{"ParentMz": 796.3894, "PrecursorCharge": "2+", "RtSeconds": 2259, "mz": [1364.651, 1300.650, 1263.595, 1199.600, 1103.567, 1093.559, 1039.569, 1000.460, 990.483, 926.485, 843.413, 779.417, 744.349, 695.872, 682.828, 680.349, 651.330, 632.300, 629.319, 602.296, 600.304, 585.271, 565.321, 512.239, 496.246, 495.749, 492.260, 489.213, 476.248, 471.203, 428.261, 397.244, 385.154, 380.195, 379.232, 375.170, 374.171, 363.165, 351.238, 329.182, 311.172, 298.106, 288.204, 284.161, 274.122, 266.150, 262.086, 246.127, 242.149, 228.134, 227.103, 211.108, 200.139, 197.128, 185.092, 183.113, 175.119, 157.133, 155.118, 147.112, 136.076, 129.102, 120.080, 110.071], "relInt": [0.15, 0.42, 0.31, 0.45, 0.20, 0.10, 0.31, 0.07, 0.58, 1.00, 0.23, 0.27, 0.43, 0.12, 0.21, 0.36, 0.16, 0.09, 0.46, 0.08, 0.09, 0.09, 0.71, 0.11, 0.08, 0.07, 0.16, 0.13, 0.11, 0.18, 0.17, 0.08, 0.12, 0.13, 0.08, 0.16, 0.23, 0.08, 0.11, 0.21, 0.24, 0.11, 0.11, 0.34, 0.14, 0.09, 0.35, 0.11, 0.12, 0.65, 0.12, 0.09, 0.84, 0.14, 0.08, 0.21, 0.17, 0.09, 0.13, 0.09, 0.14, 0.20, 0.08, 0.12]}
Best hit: NLTC[Carbamidomethyl]IFVDHGM[Oxidation]LR, probability 99%
Modified residues: carbamidomethylation on C4 and oxidation on M11; Calculated monoisotopic mass: 1590.7647 Da; Share of listed intensity explained: 75%; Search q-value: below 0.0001; From protein: GMP synthase [glutamine-hydrolyzing] (guaA, A0A2D3LLC2); Organism: Prevotella intermedia; Measured neutral mass: 1590.764 Da; Order not shown by the fragments: N1-L2, G10-M11
Explained peaks:
imm H: 110.071
imm F: 120.080
y1: 175.119
a2: 200.139
b2-NH3: 211.108
b2: 228.134
int. C[Carbamidomethyl]I-CO: 246.127
int. TC[Carbamidomethyl]: 262.086
int. C[Carbamidomethyl]I: 274.122
y2: 288.204
b3-H2O: 311.172
b3: 329.182
int. LTC[Carbamidomethyl]: 375.170
y4-CH4SO: 428.261
b4-H2O: 471.203
b4: 489.213
y4: 492.260
y8++: 495.749
y5-CH4SO: 565.321
b5-NH3: 585.271
y10-CH4SO++: 600.304
b5: 602.296
y5: 629.319
y10++: 632.300
y6-CH4SO: 680.349
y11++: 682.828
y6: 744.349
y7-CH4SO: 779.417
y7: 843.413
y8-CH4SO: 926.485
y8: 990.483
y9-CH4SO: 1039.569
y9: 1103.567
y10-CH4SO: 1199.600
y10: 1263.595
y11-CH4SO: 1300.650
y11: 1364.651

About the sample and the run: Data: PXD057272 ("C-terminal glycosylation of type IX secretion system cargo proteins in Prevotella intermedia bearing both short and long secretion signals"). Species of origin: Prevotella intermedia ATCC 25611 = DSM 20706. Sample conditions: strain: ATCC 25611; medium: brain-heart infusion and tryptic soy broth with hemin, vitamin K and cysteine; time: 24 h growth. Protein cleavage by trypsin. Acquisition was done on Orbitrap Fusion Lumos.